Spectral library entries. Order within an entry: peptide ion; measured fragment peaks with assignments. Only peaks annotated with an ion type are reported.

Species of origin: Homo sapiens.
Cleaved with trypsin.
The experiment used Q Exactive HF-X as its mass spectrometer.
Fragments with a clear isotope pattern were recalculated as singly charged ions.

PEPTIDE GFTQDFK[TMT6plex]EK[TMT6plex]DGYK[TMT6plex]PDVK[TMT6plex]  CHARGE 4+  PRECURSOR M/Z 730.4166
120.081=213 "imm. F", 177.103=193 "a2", 205.098=100 "b2", 230.171=999 "intact tag", 344.214=78 "y4^2"
376.277=198 "y1", 475.345=432 "y2", 687.426=285 "y4", 1044.685=52 "y5", 1264.771=378 "y7"
1654.889=235 "b10", 1737.055=91 "y9", 2232.236=61 "b13", 2370.427=445 "y12", 2444.315=256 "b15"
2613.511=74 "y14", 2714.562=212 "y15", 2861.633=48 "y16", 2918.654=653 "precursor"
P(correct): 99%

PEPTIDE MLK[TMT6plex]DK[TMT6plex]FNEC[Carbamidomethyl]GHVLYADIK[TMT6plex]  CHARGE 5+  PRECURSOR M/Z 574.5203
110.072=255 "imm. H", 120.081=323 "imm. F", 136.076=238 "imm. Y", 230.171=470 "intact tag", 376.277=375 "y1"
489.361=155 "y2", 604.389=107 "y3", 675.427=73 "y4", 838.489=41 "y5", 1074.680=30 "b5"
1681.885=87 "b10", 1790.949=999 "a11", 1800.925=76 "b11-H2O", 1818.944=662 "b11", 1890.020=136 "a12"
1918.015=113 "b12", 2031.098=27 "b13"
P(correct): 99%

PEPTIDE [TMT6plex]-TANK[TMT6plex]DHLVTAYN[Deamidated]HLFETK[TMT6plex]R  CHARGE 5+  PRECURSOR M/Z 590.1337
102.055=25 "imm. E", 110.072=361 "imm. H", 120.081=57 "imm. F", 136.076=73 "imm. Y", 175.120=71 "y1"
223.156=37 "internal HL-CO", 225.099=43 "internal DH-CO", 230.171=180 "intact tag", 251.151=40 "internal HL", 253.094=24 "internal DH"
633.427=27 "y3", 845.563=19 "a4", 873.559=87 "b4", 892.514=21 "y5-NH3", 909.539=83 "y5"
988.586=993 "b5", 1022.624=125 "y6", 1097.650=563 "a6", 1107.634=75 "b6-H2O", 1125.645=999 "b6"
1142.656=20 "y7-NH3", 1159.682=650 "y7", 1210.734=99 "a7", 1238.730=150 "b7", 1257.688=30 "y8-NH3"
1274.710=172 "y8", 1337.798=38 "b8", 1420.836=94 "b9-H2O", 1437.773=85 "y9", 1508.807=51 "y10"
1591.850=46 "y11-H2O", 1609.858=117 "y11", 1708.929=49 "y12"
P(correct): 99%

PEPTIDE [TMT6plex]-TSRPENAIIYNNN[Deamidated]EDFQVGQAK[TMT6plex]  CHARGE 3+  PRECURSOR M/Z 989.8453
101.071=55 "imm. Q", 120.081=92 "imm. F", 136.076=169 "imm. Y", 229.094=33 "internal NN", 230.171=407 "intact tag"
276.135=74 "internal FQ", 278.114=53 "internal YN", 331.219=44 "b1", 360.105=42 "internal N[Deamidated]ED", 376.277=439 "y1"
391.161=54 "internal DFQ", 447.314=442 "y2", 557.326=41 "b3-NH3", 558.347=52 "y3-NH3", 574.353=67 "b3"
575.374=139 "y3", 615.368=69 "y4-NH3", 632.395=999 "y4", 731.464=434 "y5", 772.454=38 "a5"
800.449=112 "b5", 801.929=49 "b12^2", 842.496=92 "y6-NH3", 859.523=131 "y6", 897.464=61 "b6-NH3"
914.492=94 "b6", 957.534=242 "a7", 968.502=162 "b7-NH3", 985.529=409 "b7", 1006.591=145 "y7"
1070.619=440 "a8", 1081.589=85 "b8-NH3", 1098.614=767 "b8", 1121.619=105 "y8", 1183.703=300 "a9"
1194.672=39 "b9-NH3", 1211.698=694 "b9", 1232.642=35 "y9-H2O", 1250.662=112 "y9", 1346.768=129 "a10"
1365.690=40 "y10", 1374.763=257 "b10", 1488.798=364 "b11", 1574.850=37 "a12", 1602.842=58 "b12"
1700.850=103 "b13-NH3", 1717.875=317 "b13", 1846.920=89 "b14", 1944.923=150 "b15-NH3", 1961.946=320 "b15"
2081.021=41 "a16", 2109.017=74 "b16", 2220.052=45 "b17-NH3", 2237.073=75 "b17", 2967.542=53 "precursor"
P(correct): 99%